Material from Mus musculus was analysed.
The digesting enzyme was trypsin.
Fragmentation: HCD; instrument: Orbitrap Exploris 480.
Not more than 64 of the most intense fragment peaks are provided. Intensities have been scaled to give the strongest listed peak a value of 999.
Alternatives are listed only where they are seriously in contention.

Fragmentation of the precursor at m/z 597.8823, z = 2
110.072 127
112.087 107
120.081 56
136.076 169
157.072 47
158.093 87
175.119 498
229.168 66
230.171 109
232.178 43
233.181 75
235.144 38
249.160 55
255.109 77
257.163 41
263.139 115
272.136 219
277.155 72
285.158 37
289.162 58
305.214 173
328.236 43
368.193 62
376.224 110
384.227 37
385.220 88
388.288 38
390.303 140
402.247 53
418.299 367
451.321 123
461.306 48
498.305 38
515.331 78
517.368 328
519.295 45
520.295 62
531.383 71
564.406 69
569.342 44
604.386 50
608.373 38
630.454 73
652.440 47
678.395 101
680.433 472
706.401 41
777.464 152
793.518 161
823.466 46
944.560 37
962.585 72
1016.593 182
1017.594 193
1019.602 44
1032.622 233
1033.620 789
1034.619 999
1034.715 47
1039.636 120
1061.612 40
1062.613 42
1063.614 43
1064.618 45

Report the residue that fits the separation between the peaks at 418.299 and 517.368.
Measured gap 99.069 versus residue mass 99.068: a match to valine (V).

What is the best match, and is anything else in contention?
(tmtpro)-LVYILNR, very strong, 99%

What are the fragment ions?
y1: 175.119
b3: 680.433
b1: 418.299
b2: 517.368
y2-NH3: 272.136
whole tag: 305.214
imm Y: 136.076
b4: 793.518
y6: 777.464
a1: 390.303
internal-VYI: 376.224
imm R-NH3: 112.087
y5: 678.395
y3-NH3: 385.220
y1-NH3: 158.093
y4: 515.331
y2: 289.162
y3: 402.247
a3: 652.440
y4-NH3: 498.305